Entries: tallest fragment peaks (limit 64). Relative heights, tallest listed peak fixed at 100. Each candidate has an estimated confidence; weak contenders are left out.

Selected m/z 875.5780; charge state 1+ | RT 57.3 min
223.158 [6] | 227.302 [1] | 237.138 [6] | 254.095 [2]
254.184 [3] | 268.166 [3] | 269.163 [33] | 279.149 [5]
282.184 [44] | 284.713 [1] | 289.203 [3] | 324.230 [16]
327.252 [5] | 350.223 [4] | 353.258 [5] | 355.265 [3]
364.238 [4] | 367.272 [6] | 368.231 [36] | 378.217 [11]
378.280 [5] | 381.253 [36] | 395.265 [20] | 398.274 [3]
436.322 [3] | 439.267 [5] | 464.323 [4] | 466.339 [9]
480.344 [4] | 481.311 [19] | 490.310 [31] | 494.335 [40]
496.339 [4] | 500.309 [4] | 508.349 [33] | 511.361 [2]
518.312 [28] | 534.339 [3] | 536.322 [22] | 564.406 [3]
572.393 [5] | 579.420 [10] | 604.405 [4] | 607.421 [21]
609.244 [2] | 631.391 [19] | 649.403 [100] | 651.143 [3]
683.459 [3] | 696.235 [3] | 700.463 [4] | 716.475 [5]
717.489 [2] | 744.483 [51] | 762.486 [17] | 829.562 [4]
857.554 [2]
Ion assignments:
ion	m/z
y2+	269.16
y3+	368.23
y4+	481.31
y6+	649.40
y7+	762.49
b3+	324.23
b4+	395.27
b5+	508.35
b6+	607.42
b7+	744.48
y3-H2O+	350.22
a4+	367.27
a6+	579.42
a7+	716.48
prec-H2O+	857.55
internal VH	237.14
internal LPA	282.18
internal PAIV	381.25
internal PAIVH	518.31
a7+ M+1	717.49
Best match: LLPAIVHI - confident, 99%
Modifications: none
Chemical formula: C43H74N10O9
Theoretical neutral mass: 874.5640 Da
Error: +7.7 ppm
Intensity explained: 67%
Observed mass: 874.571 Da
Residues the ladder does not order: none

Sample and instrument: Sample: Homo sapiens. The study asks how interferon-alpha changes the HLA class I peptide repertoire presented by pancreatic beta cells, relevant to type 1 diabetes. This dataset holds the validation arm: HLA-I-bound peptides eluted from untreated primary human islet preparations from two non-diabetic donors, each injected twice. No protease step here; the peptides were measured undigested. MS used: timsTOF SCP.